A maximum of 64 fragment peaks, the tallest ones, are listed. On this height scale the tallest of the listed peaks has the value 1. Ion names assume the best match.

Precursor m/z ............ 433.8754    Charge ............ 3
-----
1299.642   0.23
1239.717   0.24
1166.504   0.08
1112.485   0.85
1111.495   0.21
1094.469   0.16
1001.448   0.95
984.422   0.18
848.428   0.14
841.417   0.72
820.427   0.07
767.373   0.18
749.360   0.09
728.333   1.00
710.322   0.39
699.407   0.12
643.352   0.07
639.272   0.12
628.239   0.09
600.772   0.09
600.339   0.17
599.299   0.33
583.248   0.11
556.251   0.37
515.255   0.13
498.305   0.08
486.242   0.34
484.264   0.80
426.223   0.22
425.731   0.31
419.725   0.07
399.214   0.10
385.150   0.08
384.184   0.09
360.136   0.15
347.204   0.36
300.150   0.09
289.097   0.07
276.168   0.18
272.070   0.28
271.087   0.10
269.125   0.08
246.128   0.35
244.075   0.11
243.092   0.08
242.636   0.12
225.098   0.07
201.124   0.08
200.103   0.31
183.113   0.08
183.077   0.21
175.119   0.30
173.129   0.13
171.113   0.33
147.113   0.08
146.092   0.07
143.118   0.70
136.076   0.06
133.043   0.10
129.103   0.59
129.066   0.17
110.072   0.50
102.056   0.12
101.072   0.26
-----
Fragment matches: {"y1": 175.119, "y2": 276.168, "y3": 347.204, "y4": 484.264, "y4^2": 242.636, "y5^2": 300.150, "y6": 728.333, "y7": 841.417, "y8": 1001.448, "y10^2": 600.772, "b2": 171.113, "y6-18": 710.322, "y8-17": 984.422, "y9-18": 1111.495, "y9-17": 1112.485, "y9-18^2": 556.251, "a2": 143.118, "internal AQ": 200.103, "internal QC(cam)": 289.097, "internal AQC(cam)": 360.136, "imm Q": 101.072, "imm E": 102.056, "imm H": 110.072, "imm C(cam)": 133.043}
Proposed peptides:
- VAQC(cam)IEDHATR (prob. 99%)
Theoretical neutral mass: 1298.6037 Da; Mass error: +0.5 ppm; Explained intensity: 60%; Backbone bonds with an ion: 10 of 10; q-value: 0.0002; Source protein: non-specific serine/threonine protein kinase (SMACR_02237, A0A8S8ZFS3); Protein's organism: Sordaria macrospora; Neutral mass: 1298.604 Da; Stretches of unproven order: none

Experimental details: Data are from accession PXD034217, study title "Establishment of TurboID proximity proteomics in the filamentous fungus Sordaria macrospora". The sample under study is from Sordaria macrospora. Sample conditions: material: mycelium; medium: Sordaria Westergaard's medium with 50 nM biotin and 40 mg/L arginine; time: 4 days growth; treatment: biotin boost 10 µM, 30 min; extract: biotin affinity purification (Strep-Tactin). The proteins had been digested by trypsin. Acquisition instrument: Q Exactive HF. Peaks come from MaxQuant's processed lists, in which most multiply charged fragments are given as 1+.